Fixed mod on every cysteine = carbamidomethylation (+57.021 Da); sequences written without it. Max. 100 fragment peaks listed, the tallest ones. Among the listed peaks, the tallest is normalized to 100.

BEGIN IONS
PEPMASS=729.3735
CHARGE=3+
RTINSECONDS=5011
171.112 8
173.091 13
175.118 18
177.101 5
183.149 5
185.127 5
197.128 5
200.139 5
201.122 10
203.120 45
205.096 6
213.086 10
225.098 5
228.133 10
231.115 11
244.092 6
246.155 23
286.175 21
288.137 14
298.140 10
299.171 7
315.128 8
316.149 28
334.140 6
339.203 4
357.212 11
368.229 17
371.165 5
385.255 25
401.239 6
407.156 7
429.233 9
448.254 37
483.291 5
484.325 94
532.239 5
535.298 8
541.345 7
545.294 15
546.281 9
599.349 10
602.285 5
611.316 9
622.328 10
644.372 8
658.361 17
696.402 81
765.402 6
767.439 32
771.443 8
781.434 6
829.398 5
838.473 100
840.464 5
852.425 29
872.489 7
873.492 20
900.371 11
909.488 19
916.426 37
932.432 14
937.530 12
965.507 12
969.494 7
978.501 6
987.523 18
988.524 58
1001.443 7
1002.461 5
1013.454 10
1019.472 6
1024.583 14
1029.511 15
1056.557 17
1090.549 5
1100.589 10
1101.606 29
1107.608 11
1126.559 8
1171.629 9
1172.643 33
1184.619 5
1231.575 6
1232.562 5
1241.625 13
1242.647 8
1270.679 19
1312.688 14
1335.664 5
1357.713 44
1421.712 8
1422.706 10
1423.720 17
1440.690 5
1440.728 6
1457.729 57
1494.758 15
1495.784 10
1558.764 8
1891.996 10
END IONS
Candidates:
1. VMGAGIVHSYM[Oxidation]SVAAPDVPLR (confident, 99%)
Chemical formula: C96H156N26O28S2; Monoisotopic mass: 2185.1024 Da; Mass error: -1.7 ppm; Matched intensity: 43%; Cleavages seen: 13 of 20; From protein: pyruvate kinase (g.37665, A0A1B6G4M4); Protein positions: 201-221; Precursor neutral mass: 2185.099 Da
Identified fragments: y1 = 175.118, a2 = 203.120, b2 = 231.115, b3 = 288.137, GAGI internal = 299.171, M[Oxidation]SV internal = 334.140, VAAP internal = 339.203, y3-NH3 = 368.229, y3 = 385.255, y4 = 484.325, y5 = 599.349, y6 = 696.402, b8 = 765.402, y7 = 767.439, y8 = 838.473, b9 = 852.425, y19-H2O++ = 969.494, y19++ = 978.501, y10 = 1024.583, y11-CH4SO = 1107.608, y12-CH4SO = 1270.679, y13-CH4SO = 1357.713, y13 = 1421.712, y13 M+1 = 1422.706, y13 M+2 = 1423.720, y14-CH4SO = 1494.758, y14 = 1558.764, y19-CH4SO = 1891.996
Likely interfering peptide: AVYDQAVQAGQFAGHVALDAR, 3+, precursor 729.71. Ions: b2 = 171.112, y2 = 246.155, y6 = 644.372, y7 = 781.434, y9 = 909.488, y10 = 1056.557, y11 = 1184.619, y14 = 1440.728

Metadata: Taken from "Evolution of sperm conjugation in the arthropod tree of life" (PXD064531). Experimental condition: organism: Cuerna striata; material: spermatostyles (pooled from several males); extract: SDS-PAGE gel slice, in-gel tryptic digest; fraction: gel slice 2. Peptides were produced with trypsin as the protease. The measurements were made on Orbitrap Fusion Lumos.